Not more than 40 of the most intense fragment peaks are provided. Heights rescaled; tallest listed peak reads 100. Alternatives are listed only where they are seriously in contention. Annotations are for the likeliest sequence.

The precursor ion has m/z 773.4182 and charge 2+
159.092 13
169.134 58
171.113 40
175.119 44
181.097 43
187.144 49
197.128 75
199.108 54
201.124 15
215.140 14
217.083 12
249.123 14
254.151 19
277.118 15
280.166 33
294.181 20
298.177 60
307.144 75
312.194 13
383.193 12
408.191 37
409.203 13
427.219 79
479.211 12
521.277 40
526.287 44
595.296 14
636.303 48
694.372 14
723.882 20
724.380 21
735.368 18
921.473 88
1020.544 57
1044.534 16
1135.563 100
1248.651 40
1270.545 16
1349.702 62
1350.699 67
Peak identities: a2 = 169.134, internal PT-CO = 171.113, internal PT-H2O = 181.097, internal TI-CO = 187.144, b2 = 197.128, internal PT = 199.108, internal TI = 215.140, b3-H2O = 280.166, internal PTI-H2O = 294.181, b3 = 298.177, y2 = 307.144, internal PTI = 312.194, y3 = 408.191, internal PTID = 427.219, y4 = 521.277, b5 = 526.287, y5 = 636.303, b7-H2O = 694.372, y13++ = 723.882, y13++ isotope = 724.380, y6 = 735.368, y8 = 921.473, y9 = 1020.544, y10 = 1135.563, y11 = 1248.651, y12 = 1349.702, y12 isotope = 1350.699
Peptide matches:
1. VPTIDVSVVDLTC[Carbamidomethyl]K - confident
Theoretical neutral mass: 1544.8120 Da; Backbone bonds with an ion: 11 of 13; Order not shown by the fragments: S7-V8, C13-K14

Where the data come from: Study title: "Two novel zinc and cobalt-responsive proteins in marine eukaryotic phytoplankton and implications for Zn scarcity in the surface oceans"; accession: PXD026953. Experimental condition: organism: Thalassiosira pseudonana; strain: CCMP1335; material: whole cells; treatment: cobalt added (no zinc); time: log phase; medium: EDTA-buffered trace metal seawater medium. Digestion enzyme: trypsin. The experiment used Q Exactive as its mass spectrometer.